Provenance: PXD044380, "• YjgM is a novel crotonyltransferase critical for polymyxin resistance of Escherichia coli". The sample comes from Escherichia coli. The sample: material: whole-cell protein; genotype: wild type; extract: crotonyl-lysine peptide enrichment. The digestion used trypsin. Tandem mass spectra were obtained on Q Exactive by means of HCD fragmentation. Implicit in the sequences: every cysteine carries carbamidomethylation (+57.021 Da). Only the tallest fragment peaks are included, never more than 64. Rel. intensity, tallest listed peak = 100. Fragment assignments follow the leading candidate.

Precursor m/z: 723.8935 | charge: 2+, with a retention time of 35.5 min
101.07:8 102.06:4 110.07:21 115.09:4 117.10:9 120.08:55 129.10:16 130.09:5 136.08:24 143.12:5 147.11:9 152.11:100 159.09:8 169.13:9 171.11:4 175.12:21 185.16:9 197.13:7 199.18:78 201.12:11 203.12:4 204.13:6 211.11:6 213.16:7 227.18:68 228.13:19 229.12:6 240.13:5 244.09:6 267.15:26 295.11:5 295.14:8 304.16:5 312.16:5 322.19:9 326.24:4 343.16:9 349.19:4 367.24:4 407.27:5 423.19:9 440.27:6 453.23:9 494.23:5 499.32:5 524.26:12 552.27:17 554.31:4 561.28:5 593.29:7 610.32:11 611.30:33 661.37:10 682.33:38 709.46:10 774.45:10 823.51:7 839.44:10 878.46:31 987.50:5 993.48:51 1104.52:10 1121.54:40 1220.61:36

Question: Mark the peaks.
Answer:
175.12 → y1 +R
322.19 → y2 +F
453.23 → y3 +M
524.26 → y4 +A
611.30 → y5 +S
682.33 → y6 +A
878.46 → y7 +K[Crotonyl]
993.48 → y8 +D
1121.54 → y9 +Q
561.28 → y9^2+
1220.61 → y10 +V
227.18 → b2 +LI
326.24 → b3 +V
593.29 → y5-H2O
1104.52 → y9-NH3
552.27 → y9-H2O^2+
199.18 → a2
185.16 → IV-CO internal
213.16 → IV internal
228.13 → VQ internal
244.09 → QD internal
312.16 → DK[Crotonyl] internal
343.16 → VQD internal
101.07 → immonium Q
120.08 → immonium F

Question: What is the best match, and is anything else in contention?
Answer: LIVQDK[Crotonyl]ASAMFR
Chance of being right: 0.99

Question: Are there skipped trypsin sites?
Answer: Missed cleavages: none.

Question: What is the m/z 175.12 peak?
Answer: Assignment for m/z 175.12: y1, i.e. the last residue (R), charge 1+.